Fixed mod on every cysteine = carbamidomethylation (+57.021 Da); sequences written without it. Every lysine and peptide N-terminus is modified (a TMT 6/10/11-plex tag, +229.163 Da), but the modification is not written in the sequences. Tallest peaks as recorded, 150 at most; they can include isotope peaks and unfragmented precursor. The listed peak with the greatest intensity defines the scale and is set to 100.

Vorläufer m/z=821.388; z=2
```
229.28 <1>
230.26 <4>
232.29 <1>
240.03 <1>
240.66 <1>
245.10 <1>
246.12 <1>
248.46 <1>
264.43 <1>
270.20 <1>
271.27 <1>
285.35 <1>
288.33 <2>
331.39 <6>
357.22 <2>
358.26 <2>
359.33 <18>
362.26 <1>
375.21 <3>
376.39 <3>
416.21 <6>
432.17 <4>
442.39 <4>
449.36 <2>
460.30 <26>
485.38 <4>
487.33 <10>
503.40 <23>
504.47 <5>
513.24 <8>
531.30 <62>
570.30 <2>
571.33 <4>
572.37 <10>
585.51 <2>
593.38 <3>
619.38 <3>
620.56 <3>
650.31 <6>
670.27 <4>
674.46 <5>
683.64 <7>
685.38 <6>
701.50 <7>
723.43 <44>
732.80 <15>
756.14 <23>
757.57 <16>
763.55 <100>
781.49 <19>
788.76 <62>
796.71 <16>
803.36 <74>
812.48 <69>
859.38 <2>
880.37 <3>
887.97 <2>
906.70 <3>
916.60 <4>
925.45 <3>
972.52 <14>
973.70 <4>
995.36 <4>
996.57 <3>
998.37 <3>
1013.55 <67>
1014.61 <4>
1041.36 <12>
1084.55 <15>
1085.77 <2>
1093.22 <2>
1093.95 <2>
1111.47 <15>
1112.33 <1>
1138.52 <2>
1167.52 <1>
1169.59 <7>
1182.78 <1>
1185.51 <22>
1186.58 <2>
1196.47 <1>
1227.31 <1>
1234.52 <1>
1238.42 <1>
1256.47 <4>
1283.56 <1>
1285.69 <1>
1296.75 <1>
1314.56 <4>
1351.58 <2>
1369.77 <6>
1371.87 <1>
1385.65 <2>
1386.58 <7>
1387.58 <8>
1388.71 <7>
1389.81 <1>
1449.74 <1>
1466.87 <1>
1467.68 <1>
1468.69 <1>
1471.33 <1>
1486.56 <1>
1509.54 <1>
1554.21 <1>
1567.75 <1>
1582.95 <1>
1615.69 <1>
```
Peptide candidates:
1) ETAPGGTES(ph)QSLR (0.98)
PTMs: phosphorylation on S9 | Molecular formula: C61[13C]4H110N18[15N]O28P | Intensity explained: 43% | Backbone bonds with an ion: 6 of 12 | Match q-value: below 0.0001 | Protein: Rho GTPase-activating protein 18 (ARHGAP18, Q8N392) | Species: Homo sapiens | Residues whose order the peaks leave open: P4-G5, G6-E8, S9-Q10, S11-R13
Annotated peaks:
y3	375.21
y5	670.27
y10	1111.47
b1	359.33
b2	460.30
b3	531.30
b5	685.38
b8	972.52
y3-NH3	358.26
y4-H2O	485.38
y5-H3PO4	572.37
y6-H3PO4	701.50
y8-H3PO4	859.38
y9-H3PO4	916.60
y10-H3PO4	1013.55
y11-H3PO4	1084.55
y12-H3PO4	1185.51
y12-H3PO4(2+)	593.38
b3-H2O	513.24
b10-H3PO4	1169.59
b12-H3PO4	1369.77
a1	331.39
y4 or a3	503.40
parent-H2O(2+)	812.48
b8+i	973.70
y10+i	1112.33
y12-H3PO4+i	1186.58

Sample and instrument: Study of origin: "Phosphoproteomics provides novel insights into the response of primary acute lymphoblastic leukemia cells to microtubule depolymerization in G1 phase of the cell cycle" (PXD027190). The analysed material came from Homo sapiens. The study asks which protein expression and phosphorylation changes follow microtubule depolymerization by vincristine in G1-phase primary acute lymphoblastic leukemia cells. Elutriated G1 cells were treated with vehicle or vincristine for 12 h, with or without palbociclib pretreatment to block death induction, in biological triplicate and measured by TMT-multiplexed phosphoproteomics and total proteomics. Sample details: strain: ALL-5 primary acute lymphoblastic leukemia cells; material: cells (G1 phase, elutriated); health: acute lymphoblastic leukemia; medium: Iscove's Modified Dulbecco's Medium with supplements; extract: phosphopeptide enriched (TiO2 and Fe-NTA). The digesting enzyme was trypsin. MS/MS acquired on Orbitrap Fusion Lumos. Low-resolution MS/MS; allow 0.5 m/z on fragment masses.